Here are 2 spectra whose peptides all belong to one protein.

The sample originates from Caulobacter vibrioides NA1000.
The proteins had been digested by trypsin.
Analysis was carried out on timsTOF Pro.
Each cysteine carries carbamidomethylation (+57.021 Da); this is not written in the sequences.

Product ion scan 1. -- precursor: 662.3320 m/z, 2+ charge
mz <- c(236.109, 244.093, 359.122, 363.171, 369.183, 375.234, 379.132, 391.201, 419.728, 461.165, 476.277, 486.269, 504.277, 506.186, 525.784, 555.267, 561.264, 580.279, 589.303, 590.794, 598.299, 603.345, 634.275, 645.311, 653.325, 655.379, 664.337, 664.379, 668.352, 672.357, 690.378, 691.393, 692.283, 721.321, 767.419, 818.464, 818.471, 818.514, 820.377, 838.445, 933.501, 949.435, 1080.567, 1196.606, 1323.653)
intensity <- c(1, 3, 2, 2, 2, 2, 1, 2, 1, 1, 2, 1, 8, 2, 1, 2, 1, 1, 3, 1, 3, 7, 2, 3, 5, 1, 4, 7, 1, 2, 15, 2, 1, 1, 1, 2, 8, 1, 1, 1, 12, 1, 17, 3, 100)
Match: GADFDKSVESIR [99%]
Fragment annotation: 375.23 (y3); 504.28 (y4); 603.35 (y5); 690.38 (y6); 818.47 (y7); 933.50 (y8); 1080.57 (y9); 598.30 (y10(2+)); 244.09 (b3); 506.19 (b5); 634.28 (b6); 721.32 (b7); 820.38 (b8); 949.44 (b9); 486.27 (y4-H2O); 672.36 (y6-H2O); 589.30 (y10-H2O(2+)); 653.33 (parent-H2O(2+)); 1323.65 (parent)

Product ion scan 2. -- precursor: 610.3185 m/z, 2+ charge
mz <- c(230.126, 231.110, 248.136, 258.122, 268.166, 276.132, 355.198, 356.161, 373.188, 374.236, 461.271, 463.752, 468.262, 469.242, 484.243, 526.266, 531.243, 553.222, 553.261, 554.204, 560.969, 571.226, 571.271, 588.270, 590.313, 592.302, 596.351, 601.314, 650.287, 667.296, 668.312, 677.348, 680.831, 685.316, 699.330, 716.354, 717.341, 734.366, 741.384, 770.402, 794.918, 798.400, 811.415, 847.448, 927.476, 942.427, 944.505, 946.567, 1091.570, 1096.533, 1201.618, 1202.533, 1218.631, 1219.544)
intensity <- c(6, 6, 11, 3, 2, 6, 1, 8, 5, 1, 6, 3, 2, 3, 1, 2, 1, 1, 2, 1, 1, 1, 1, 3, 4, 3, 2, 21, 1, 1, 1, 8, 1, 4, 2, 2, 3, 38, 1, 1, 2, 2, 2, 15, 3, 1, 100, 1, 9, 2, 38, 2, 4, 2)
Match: QFPIGSESNLK [99%]
Fragment annotation: 374.24 (y3); 461.27 (y4); 590.31 (y5); 677.35 (y6); 734.37 (y7); 847.45 (y8); 944.51 (y9); 1091.57 (y10); 276.13 (b2); 373.19 (b3); 716.35 (y7-H2O); 717.34 (y7-NH3); 927.48 (y9-NH3); 463.75 (y9-H2O(2+)); 258.12 (b2-H2O); 356.16 (b3-NH3); 468.26 (b4-H2O); 469.24 (b4-NH3); 526.27 (b5-NH3); 942.43 (b9-H2O); 248.14 (a2); 601.31 (parent-H2O(2+)); 268.17 (internal PIG); 355.20 (internal PIGS); 571.27 (internal PIGSES)

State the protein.
Elongation factor G (fusA, B8H414).

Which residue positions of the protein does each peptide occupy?
GADFDKSVESIR (141-152), QFPIGSESNLK (163-173).

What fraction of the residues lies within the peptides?
Out of 692 residues, 23; that is 3%.